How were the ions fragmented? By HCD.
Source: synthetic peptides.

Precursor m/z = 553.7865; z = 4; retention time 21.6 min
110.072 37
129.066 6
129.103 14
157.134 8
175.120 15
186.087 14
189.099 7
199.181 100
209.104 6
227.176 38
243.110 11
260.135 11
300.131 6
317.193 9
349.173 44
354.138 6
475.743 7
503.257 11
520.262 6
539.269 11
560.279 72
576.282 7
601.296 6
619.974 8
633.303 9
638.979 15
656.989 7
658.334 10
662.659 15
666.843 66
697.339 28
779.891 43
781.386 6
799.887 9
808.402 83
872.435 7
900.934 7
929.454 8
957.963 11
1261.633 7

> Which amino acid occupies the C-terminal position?
Residue: arginine (R).

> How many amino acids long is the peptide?
Peptide length = 23 residues.

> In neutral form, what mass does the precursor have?
It is 2211.117 Da, since (m/z − 1.00728) × 4 gives that value.

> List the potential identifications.
  LLAGGGQGPEPREGPVHGGEAAR (99%)

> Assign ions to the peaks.
175.120 (y1) | 317.193 (y3) | 503.257 (y5) | 560.279 (y6) | 697.339 (y7) | 349.173 (y7²⁺) | 475.743 (y10²⁺) | 666.843 (y13²⁺) | 779.891 (y15²⁺) | 520.262 (y15³⁺) | 808.402 (y16²⁺) | 539.269 (y16³⁺) | 872.435 (y17²⁺) | 900.934 (y18²⁺) | 929.454 (y19²⁺) | 619.974 (y19³⁺) | 957.963 (y20²⁺) | 638.979 (y20³⁺) | 662.659 (y21³⁺) | 227.176 (b2) | 658.334 (y13-NH3²⁺) | 799.887 (y16-NH3²⁺) | 199.181 (a2) | 129.066 (int AG) | 186.087 (int GQ) | 243.110 (int GGQ) | 300.131 (int GGGQ) | 110.072 (H immonium)

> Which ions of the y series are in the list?
y1, y3, y5, y6, y7, y10, y13, y15, y16, y17, y18, y19, y20 and y21.

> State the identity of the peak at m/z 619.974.
Ion: y19³⁺. m/z: 619.974. Corresponds to the last 19 residues (GGQGPEPREGPVHGGEAAR), charge 3+.

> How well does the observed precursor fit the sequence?
That is an error of +1.1 ppm, since the calculated m/z is 553.7859.

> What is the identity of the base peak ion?
Identity of m/z 199.181: a2 - the first 2 residues (LL), charge 1+, minus CO.